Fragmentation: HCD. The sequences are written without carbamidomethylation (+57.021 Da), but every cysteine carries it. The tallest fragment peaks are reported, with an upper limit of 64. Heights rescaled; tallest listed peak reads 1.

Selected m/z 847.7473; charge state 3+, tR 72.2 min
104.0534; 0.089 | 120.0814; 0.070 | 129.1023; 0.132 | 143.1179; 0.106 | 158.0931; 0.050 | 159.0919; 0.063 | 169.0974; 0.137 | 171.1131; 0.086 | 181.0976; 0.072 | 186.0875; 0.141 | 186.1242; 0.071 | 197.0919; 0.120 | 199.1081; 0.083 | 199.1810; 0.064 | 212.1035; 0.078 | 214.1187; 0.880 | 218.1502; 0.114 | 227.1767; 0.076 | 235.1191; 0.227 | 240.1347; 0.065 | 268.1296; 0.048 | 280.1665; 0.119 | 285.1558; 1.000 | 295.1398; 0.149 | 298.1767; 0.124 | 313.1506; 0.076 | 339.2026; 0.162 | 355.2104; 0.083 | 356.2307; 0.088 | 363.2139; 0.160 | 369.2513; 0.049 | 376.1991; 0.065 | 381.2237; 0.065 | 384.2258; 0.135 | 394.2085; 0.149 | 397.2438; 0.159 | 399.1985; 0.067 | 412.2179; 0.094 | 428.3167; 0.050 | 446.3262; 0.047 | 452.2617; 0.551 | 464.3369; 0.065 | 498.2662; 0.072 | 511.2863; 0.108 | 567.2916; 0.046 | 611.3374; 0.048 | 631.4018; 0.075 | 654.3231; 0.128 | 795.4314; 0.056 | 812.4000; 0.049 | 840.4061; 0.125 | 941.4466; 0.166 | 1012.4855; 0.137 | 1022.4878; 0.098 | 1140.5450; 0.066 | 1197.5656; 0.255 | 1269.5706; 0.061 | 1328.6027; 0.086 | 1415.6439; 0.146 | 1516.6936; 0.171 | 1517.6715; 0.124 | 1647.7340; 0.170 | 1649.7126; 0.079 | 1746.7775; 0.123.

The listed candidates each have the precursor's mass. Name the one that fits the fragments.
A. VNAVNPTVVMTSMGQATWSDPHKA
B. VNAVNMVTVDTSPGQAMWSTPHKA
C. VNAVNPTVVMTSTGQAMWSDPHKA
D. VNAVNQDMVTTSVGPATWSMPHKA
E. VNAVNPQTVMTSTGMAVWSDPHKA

Best fit: A

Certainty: firm
Ion assignments:
285.1558	b3
214.1187	b2
452.2617	y4
1197.5656	y11
235.1191	internal PH
1516.6936	y14
1647.7340	y15
941.4466	y8
363.2139	internal PHK
397.2438	internal PTVV
295.1398	internal NPT-18
1415.6439	y13
186.0875	internal NA
1012.4855	y9
384.2258	b4
654.3231	y6
840.4061	y7
298.1767	internal PTV
1746.7775	y16
197.0919	b2-17
280.1665	internal PTV-18
218.1502	y2
143.1179	internal AV-28
1022.4878	y19^2
412.2179	internal VNPT
104.0534	imm M
356.2307	a4
1328.6027	y12
171.1131	internal AV
355.2104	y3
199.1081	internal PT
212.1035	internal NP
313.1506	internal NPT
181.0976	internal PT-18
498.2662	b5
186.1242	a2
399.1985	internal NAVN
1140.5450	y10
159.0919	imm W
795.4314	b8
158.0931	internal NA-28
268.1296	b3-17
567.2916	y5